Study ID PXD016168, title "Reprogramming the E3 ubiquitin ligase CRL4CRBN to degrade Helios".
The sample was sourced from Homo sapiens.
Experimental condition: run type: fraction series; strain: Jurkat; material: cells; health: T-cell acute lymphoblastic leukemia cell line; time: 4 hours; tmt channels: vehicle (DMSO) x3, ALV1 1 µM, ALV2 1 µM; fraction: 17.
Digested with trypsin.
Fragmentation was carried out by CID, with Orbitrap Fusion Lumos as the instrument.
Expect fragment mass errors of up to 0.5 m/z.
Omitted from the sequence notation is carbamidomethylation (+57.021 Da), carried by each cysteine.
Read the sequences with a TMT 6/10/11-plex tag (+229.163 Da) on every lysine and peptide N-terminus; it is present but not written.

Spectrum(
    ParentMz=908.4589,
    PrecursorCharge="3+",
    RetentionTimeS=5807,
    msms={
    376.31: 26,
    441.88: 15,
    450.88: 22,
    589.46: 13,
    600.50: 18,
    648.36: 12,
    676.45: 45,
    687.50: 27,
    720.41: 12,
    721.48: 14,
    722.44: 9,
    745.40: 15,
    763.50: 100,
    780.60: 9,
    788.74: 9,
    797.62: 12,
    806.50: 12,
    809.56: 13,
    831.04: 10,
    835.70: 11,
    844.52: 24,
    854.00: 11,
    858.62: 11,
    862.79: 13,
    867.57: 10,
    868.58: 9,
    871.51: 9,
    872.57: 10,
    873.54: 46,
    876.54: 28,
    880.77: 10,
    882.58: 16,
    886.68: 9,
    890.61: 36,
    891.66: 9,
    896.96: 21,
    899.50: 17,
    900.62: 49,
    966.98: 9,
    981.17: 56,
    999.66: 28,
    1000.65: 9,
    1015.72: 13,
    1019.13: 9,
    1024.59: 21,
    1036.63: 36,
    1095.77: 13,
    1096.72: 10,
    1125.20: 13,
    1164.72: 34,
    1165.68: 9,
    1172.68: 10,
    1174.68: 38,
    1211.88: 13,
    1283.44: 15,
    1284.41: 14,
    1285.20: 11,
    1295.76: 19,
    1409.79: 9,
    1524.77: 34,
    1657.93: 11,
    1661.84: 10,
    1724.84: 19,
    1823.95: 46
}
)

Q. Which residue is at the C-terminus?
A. The residue is lysine (K).

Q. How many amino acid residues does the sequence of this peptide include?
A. Residue count: 20.

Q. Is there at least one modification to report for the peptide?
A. None.

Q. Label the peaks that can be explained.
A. 376.31 y1; 450.88 y6++; 589.46 y3; 600.50 y9++; 676.45 y4; 687.50 b5; 763.50 y5; 780.60 y12++; 797.62 b12-H2O++; 806.50 b12++; 835.70 y13-H2O++; 844.52 y13++; 854.00 b13-H2O++; 873.54 b6; 882.58 y6-H2O; 900.62 y6; 981.17 b15++; 999.66 y7; 1000.65 y7 M+1; 1015.72 b16-H2O++; 1019.13 y15++; 1024.59 b16++; 1036.63 b7; 1095.77 y8-NH3; 1096.72 y8-NH3 M+1; 1125.20 b18++; 1164.72 b8; 1165.68 b8 M+1; 1174.68 b19++; 1295.76 b9; 1409.79 b10; 1524.77 b11; 1724.84 b13; 1823.95 b14

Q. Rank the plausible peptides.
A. ASNGQWYQMNDSLVHSSNVK
Match confidence: 99%

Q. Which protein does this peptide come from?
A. Ubiquitin carboxyl-terminal hydrolase 36 (USP36, Q9P275), residues 389 to 408.

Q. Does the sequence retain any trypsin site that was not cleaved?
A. No.

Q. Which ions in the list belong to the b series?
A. b5, b6, b7, b8, b9, b10, b11, b12, b13, b14, b15, b16, b18 and b19.

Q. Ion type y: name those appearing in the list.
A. y1, y3, y4, y5, y6, y7, y9, y12, y13 and y15.